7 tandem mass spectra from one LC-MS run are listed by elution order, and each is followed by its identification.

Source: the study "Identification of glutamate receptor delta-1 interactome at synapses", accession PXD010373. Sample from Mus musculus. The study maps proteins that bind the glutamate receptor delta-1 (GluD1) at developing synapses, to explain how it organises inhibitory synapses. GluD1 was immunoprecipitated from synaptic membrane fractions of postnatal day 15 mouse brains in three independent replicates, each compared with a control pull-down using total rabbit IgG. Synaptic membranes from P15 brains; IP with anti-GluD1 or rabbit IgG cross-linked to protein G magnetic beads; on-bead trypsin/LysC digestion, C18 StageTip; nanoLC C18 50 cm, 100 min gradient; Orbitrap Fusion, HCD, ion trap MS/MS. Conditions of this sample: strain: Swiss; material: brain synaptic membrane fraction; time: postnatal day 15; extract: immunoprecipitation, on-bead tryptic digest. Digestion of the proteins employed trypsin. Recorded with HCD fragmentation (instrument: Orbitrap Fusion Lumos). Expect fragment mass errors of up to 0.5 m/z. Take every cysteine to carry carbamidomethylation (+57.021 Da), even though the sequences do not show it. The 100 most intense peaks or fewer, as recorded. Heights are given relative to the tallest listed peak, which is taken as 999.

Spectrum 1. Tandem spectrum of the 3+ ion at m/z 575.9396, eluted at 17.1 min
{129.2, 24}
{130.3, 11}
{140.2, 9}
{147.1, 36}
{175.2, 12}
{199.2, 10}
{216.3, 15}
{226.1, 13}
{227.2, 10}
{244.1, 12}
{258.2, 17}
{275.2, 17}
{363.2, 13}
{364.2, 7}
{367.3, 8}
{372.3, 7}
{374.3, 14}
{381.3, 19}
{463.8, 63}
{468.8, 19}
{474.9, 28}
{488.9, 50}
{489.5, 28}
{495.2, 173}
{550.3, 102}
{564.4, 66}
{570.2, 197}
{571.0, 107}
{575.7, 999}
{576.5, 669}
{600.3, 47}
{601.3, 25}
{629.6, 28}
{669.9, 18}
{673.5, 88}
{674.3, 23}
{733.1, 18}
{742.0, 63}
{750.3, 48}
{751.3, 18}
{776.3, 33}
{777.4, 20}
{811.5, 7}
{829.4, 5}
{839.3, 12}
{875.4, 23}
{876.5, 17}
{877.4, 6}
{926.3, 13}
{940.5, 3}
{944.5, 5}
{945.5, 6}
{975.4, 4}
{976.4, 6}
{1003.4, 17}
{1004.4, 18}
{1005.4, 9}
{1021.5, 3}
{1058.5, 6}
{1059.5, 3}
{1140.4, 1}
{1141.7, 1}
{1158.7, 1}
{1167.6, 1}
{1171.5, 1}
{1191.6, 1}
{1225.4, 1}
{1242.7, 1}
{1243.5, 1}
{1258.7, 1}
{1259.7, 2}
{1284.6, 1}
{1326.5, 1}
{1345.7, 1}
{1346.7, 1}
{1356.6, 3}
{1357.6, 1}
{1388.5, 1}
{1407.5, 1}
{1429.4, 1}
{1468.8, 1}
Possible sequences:
- NEHSTVNGHYQNGIR: 99%
Calculated mass: 1724.7979 Da
Observed mass: 1724.797 Da
Fragment assignments: y1+ (175.2), a2+ (216.3), b2-H2O+ (226.1), b2+ (244.1), b3-H2O+ (363.2), b3+ (381.3), b9++ (488.9), y13+++ (495.2), y12++ (673.5), y13-H2O++ (733.1), y13++ (742.0), y6+ (750.3), y6+ isotope (751.3), b14++ (776.3), b8+ (839.3), y8+ (944.5), b9+ (976.4), y9+ (1058.5), y9+ isotope (1059.5), y11+ (1258.7), y12+ (1345.7)

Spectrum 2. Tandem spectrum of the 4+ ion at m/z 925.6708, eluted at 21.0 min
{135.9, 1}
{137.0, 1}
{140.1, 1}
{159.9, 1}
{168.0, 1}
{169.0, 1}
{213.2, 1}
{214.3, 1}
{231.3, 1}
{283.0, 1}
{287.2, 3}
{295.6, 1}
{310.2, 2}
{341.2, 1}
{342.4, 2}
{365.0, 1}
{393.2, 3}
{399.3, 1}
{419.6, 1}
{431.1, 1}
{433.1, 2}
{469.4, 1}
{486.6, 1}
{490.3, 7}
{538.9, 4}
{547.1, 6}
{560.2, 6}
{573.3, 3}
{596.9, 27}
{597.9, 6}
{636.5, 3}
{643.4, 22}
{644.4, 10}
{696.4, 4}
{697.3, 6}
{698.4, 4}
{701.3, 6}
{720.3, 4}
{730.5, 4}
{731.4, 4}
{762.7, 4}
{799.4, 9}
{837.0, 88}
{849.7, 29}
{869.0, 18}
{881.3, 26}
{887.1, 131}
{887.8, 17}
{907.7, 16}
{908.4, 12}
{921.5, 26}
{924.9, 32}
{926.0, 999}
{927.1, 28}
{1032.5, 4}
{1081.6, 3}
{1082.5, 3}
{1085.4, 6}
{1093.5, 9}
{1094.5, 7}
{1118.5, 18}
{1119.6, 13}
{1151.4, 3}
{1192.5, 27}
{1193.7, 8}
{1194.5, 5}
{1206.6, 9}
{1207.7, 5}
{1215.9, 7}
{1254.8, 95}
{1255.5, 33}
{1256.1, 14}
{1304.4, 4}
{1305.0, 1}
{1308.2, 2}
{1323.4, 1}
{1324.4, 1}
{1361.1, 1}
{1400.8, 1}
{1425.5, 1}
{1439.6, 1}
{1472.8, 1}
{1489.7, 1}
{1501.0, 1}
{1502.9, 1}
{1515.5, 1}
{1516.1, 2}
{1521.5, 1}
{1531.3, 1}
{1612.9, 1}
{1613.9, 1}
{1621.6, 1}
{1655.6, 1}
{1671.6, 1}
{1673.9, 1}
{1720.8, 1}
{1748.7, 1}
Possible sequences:
- RGSNASQYDNVPGGESEHGASAEEGPERTHPHSPR: 90%
Calculated mass: 3698.6443 Da
Observed mass: 3698.654 Da
Fragment assignments: b9++ (490.3), b10++ (547.1), b6+ (573.3), b11++ (596.9), b7+ (701.3), y6+ (730.5), y24+++ (837.0), precursor-H2O++++ (921.5), b10+ (1093.5), b10+ isotope (1094.5), b11+ (1192.5), b11+ isotope (1193.7), b24++ (1215.9), y24++ (1254.8), y25++ (1304.4)

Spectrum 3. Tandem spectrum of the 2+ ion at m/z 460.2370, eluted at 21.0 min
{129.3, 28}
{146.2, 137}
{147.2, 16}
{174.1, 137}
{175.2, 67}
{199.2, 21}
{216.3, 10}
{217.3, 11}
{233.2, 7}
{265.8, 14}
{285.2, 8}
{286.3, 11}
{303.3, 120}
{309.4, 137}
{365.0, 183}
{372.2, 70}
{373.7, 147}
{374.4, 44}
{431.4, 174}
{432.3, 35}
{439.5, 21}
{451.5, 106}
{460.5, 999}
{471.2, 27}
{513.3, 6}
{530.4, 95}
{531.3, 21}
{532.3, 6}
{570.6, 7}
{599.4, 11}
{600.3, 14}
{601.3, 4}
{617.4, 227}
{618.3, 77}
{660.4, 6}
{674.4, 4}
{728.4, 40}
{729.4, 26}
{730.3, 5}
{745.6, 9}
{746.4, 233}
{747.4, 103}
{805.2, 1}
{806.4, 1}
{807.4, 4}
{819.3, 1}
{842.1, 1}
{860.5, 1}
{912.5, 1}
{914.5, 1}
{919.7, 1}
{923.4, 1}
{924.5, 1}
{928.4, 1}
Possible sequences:
- (+42.01)-MESVKQR: 99%
Calculated mass: 918.4593 Da
Observed mass: 918.459 Da
Fragment assignments: a1+ (146.2), b1+ (174.1), y1+ (175.2), y4++ (265.8), y2-NH3+ (286.3), y2+ (303.3), y5++ or b5++ (309.4), y6-H2O++ or b6-NH3++ (365.0), b3-H2O+ (372.2), y6++ (373.7), y3+ (431.4), y3+ isotope (432.3), precursor-H2O++ (451.5), b4-H2O+ (471.2), y4+ (530.4), y4+ isotope (531.3), b5+ or y5+ (617.4), b6-NH3+ (728.4), b6+ (745.6), y6+ (746.4), y6+ isotope (747.4)

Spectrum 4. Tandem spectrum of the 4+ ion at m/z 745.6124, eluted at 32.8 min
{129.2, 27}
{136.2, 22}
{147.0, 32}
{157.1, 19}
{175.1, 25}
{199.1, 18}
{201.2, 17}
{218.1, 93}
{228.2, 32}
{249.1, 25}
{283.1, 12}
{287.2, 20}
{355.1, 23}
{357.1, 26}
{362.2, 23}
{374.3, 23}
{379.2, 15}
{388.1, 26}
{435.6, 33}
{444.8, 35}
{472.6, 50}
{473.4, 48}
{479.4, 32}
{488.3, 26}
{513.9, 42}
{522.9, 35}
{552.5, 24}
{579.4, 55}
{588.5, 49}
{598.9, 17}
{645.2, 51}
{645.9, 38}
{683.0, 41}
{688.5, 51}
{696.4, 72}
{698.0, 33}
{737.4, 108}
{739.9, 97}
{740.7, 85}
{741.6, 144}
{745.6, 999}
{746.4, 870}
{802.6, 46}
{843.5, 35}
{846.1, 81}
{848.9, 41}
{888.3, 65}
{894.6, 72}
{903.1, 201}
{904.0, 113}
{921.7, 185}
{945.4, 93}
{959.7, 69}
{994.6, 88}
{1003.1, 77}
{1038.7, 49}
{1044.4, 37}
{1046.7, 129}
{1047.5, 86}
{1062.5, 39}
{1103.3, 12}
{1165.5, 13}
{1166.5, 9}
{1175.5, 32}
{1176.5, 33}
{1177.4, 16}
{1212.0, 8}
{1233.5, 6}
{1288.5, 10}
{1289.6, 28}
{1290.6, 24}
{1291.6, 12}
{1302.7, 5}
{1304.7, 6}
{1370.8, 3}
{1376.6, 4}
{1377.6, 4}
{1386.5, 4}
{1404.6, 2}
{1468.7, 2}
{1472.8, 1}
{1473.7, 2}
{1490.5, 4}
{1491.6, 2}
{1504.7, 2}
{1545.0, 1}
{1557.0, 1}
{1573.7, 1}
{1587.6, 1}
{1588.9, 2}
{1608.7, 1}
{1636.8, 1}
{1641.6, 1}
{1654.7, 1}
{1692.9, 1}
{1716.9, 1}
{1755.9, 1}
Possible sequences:
- RQNSSDSISSLNSITSHSSIGSSKDADAK: 99%
Calculated mass: 2978.4177 Da
Observed mass: 2978.420 Da
Fragment assignments: y1+ (147.0), y2-NH3+ (201.2), y2+ (218.1), b5++ (287.2), b7-H2O++ (379.2), b7++ (388.1), b8++ (444.8), b9++ (488.3), b11++ (588.5), b12++ (645.2), y21+++ (698.0), y16++ (802.6), y17++ (846.1), b8+ (888.3), y18++ (903.1), b27+++ (921.7), b28+++ (945.4), y19++ (959.7), y20++ (1003.1), b10-H2O+ (1044.4), y21++ (1046.7), b10+ (1062.5), y22++ (1103.3), y12+ (1165.5), y12+ isotope (1166.5), b11+ (1175.5), b25++ (1288.5), b12+ (1289.6), b12+ isotope (1290.6), y13+ (1302.7), b13+ (1376.6), b13+ isotope (1377.6)

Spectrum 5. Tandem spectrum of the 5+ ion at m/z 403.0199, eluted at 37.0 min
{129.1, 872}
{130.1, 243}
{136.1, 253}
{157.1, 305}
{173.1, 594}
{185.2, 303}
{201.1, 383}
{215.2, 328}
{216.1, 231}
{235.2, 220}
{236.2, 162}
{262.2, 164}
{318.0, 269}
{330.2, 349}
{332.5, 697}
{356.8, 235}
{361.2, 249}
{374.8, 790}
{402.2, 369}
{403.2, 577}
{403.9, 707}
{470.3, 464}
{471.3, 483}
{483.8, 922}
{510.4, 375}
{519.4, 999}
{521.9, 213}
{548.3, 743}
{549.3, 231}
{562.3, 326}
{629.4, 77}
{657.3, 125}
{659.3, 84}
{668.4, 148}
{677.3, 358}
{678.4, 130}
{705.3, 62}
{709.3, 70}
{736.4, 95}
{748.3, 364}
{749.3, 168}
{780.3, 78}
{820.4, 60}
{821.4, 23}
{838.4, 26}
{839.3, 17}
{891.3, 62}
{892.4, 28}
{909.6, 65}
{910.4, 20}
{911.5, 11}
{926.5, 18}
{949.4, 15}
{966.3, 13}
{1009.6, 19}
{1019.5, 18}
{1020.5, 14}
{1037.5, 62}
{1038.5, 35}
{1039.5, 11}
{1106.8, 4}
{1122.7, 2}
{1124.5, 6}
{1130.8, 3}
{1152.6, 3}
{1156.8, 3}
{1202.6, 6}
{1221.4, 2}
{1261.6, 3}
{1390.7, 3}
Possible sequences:
- KELEVHTEALIAEASKDK: 99%
Calculated mass: 2010.0633 Da
Observed mass: 2010.063 Da
Fragment assignments: y1-H2O+ (129.1), y2+ (262.2), y7++ (374.8), b8++ (483.8), b9-H2O++ (510.4), b9++ (519.4), y5+ (548.3), y5+ isotope (549.3), y12-H2O++ (629.4), b12++ (668.4), y6+ (677.3), y6+ isotope (678.4), b6+ (736.4), y7+ (748.3), y7+ isotope (749.3), b7-NH3+ (820.4), b7-NH3+ isotope (821.4), b9+ (1037.5), b9+ isotope (1038.5)

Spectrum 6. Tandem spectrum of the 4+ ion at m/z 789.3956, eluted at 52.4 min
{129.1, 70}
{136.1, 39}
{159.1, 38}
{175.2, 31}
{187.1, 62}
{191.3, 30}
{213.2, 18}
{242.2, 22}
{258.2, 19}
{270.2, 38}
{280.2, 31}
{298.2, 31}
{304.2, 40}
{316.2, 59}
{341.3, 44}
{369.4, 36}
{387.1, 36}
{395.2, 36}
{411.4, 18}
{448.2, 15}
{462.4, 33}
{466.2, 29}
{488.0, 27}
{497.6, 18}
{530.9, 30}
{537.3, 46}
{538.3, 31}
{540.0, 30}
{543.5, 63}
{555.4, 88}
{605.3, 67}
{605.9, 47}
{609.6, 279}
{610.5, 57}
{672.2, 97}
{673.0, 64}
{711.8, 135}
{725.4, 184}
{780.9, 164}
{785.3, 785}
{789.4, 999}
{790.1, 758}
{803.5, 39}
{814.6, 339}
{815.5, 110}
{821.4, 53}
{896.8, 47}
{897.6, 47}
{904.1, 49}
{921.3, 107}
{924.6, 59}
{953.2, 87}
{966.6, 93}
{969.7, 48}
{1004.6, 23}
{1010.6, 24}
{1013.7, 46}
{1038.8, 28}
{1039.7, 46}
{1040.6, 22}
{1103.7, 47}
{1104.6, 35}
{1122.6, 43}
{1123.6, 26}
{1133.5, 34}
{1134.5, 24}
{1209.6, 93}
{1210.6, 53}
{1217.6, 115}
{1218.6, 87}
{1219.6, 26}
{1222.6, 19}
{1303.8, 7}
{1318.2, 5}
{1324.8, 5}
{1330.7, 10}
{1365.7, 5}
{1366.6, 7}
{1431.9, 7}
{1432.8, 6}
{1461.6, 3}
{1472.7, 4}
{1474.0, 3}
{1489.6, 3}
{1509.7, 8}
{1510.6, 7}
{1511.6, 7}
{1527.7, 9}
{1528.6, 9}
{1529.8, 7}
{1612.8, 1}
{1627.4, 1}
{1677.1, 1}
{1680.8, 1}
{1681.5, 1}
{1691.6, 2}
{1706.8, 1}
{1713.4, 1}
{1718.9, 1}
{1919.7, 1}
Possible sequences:
- EQHANGALKEGDGGYPVTIPGPHLPVSEER: 99%
Calculated mass: 3153.5479 Da
Observed mass: 3153.553 Da
Fragment assignments: imm. Y (136.1), y1+ (175.2), b2+ (258.2), y2+ (304.2), b3+ (395.2), b8++ (411.4), b4+ (466.2), b10++ (540.0), y15+++ (543.5), y11++ (609.6), precursor-H2O++++ (785.3), b8-H2O+ (803.5), y15++ (814.6), b8+ (821.4), b18-H2O++ (904.1), y27+++ or a9+ (921.3), y17++ (924.6), y18++ (953.2), y8+ (966.6), b19++ (969.7), y19++ (1010.6), y11+ (1217.6), y11+ isotope (1218.6), a12+ (1222.6), b15+ (1527.7), b15+ isotope (1528.6)

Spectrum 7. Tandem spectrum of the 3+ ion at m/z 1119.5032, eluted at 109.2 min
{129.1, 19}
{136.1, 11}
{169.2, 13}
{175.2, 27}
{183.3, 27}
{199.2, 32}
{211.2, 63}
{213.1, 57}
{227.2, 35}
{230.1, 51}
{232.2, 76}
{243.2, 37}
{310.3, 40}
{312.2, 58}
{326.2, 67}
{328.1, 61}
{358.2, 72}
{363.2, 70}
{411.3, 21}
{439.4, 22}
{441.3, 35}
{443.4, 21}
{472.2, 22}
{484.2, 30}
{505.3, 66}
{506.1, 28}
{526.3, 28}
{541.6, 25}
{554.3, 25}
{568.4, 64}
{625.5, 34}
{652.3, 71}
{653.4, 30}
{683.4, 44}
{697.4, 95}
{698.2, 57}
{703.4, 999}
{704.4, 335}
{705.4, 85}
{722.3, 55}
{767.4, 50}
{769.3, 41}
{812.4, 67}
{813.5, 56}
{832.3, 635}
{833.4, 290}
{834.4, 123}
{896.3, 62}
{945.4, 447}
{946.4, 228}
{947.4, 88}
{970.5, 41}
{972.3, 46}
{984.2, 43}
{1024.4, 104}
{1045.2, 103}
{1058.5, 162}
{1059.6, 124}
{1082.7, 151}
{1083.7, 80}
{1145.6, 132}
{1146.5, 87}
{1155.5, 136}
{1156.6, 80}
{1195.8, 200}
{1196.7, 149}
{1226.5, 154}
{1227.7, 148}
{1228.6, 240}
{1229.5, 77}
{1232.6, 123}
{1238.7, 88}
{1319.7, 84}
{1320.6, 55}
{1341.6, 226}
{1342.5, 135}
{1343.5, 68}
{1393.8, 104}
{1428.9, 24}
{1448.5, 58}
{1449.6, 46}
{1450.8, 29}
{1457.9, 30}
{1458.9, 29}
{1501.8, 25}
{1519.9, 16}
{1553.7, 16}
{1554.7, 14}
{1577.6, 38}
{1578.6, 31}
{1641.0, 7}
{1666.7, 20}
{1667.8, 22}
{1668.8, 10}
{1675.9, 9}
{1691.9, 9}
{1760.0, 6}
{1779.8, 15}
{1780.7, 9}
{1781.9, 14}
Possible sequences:
- TQQFFDEQMADPDLLEESSSLLEPNEMGR: 99%
Calculated mass: 3355.4861 Da
Observed mass: 3355.488 Da
Fragment assignments: y1+ (175.2), b2-NH3+ (213.1), b2+ (230.1), y2+ (232.2), b3+ (358.2), y3+ (363.2), b4+ (505.3), b4+ isotope (506.1), b5+ (652.3), b5+ isotope (653.4), y6+ (703.4), y6+ isotope (704.4), b6+ (767.4), y7+ (832.3), y7+ isotope (833.4), b7+ (896.3), y8+ (945.4), y8+ isotope (946.4), b8+ (1024.4), y9+ (1058.5), y9+ isotope (1059.6), y10+ (1145.6), y10+ isotope (1146.5), b9+ (1155.5), b9+ isotope (1156.6), b10+ (1226.5), b10+ isotope (1227.7), y11+ (1232.6), y12+ (1319.7), y12+ isotope (1320.6), b11+ (1341.6), b11+ isotope (1342.5), b13+ (1553.7), b13+ isotope (1554.7), y14+ (1577.6), y14+ isotope (1578.6), b14+ (1666.7), b14+ isotope (1667.8), b15+ (1779.8), b15+ isotope (1780.7)